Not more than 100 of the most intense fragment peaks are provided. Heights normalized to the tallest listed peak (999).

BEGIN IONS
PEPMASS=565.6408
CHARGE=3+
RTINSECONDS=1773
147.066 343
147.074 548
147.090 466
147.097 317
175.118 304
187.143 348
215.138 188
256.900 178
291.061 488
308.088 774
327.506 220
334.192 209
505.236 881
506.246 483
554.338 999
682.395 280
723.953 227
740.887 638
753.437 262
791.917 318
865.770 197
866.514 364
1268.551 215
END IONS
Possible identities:
1. LTADDEALLAQPGPKR	90%
Matched intensity: 37%
Cleavages seen: 6 of 15
Protein: Pyruvate carboxylase (pca, I7G857)
Neutral mass: 1693.901 Da
Fragment ions: y1 (175.118), y5 (554.338), y6 (682.395), y7 (753.437), y8 (866.514), y14^2+ (740.887), b2 (215.138), a2 (187.143)

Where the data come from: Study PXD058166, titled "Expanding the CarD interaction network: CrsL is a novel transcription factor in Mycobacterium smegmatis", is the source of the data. The sample was sourced from Mycolicibacterium smegmatis. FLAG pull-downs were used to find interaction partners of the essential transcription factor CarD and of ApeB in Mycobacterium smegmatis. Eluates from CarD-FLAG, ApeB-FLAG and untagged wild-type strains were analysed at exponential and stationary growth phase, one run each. Sample conditions: material: cells; genotype: CarD-FLAG; treatment: anhydrotetracycline induction; dose: 1 ng/mL anhydrotetracycline; time: stationary phase (24 h); medium: Middlebrook 7H9 with 0.2% glycerol and 0.05% Tween 80; extract: anti-FLAG immunoprecipitation eluate. Cleavage enzyme: trypsin. Fragmentation: HCD; instrument: Orbitrap Fusion Lumos.